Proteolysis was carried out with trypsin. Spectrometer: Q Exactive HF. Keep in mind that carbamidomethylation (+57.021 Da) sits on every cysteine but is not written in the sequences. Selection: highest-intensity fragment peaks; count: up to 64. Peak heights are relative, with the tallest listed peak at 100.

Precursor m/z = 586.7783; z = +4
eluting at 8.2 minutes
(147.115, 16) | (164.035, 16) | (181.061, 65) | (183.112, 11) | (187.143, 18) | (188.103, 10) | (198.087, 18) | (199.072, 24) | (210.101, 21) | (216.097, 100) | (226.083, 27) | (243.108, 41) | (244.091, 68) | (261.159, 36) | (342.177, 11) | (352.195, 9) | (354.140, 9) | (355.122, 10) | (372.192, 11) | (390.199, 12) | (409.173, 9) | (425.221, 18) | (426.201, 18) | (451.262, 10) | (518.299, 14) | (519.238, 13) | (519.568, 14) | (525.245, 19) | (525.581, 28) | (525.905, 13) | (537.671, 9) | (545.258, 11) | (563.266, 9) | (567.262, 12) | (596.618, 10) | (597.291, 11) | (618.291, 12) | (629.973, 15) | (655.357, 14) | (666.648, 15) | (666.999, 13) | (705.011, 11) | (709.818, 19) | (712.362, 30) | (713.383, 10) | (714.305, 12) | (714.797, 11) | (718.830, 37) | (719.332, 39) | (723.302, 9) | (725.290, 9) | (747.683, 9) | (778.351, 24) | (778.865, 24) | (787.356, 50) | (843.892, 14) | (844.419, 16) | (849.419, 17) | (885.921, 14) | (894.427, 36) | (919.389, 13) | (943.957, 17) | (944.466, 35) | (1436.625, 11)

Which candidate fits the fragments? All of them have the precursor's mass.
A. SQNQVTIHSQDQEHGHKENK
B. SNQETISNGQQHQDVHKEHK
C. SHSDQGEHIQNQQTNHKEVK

A fits best.

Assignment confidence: near certain
Annotated peaks: 147.115 (y1), 261.159 (y2), 390.199 (y3), 518.299 (y4), 655.357 (y5), 712.362 (y6), 849.419 (y7), 425.221 (y7 2+), 1436.625 (y12), 718.830 (y12 2+), 787.356 (y13 2+), 525.245 (y13 3+), 843.892 (y14 2+), 894.427 (y15 2+), 596.618 (y15 3+), 943.957 (y16 2+), 216.097 (b2), 372.192 (y3-H2O), 545.258 (y9-NH3 2+), 709.818 (y12-H2O 2+), 778.351 (y13-H2O 2+), 885.921 (y15-NH3 2+), 198.087 (b2-H2O), 199.072 (b2-NH3), 188.103 (a2), 243.108 (internal-QN), 244.091 (internal-QD), 342.177 (internal-NQV), 352.195 (internal-TIH), 525.581 (y13 3+ M+1), 719.332 (y12 2+ M+1), 944.466 (y16 2+ M+1)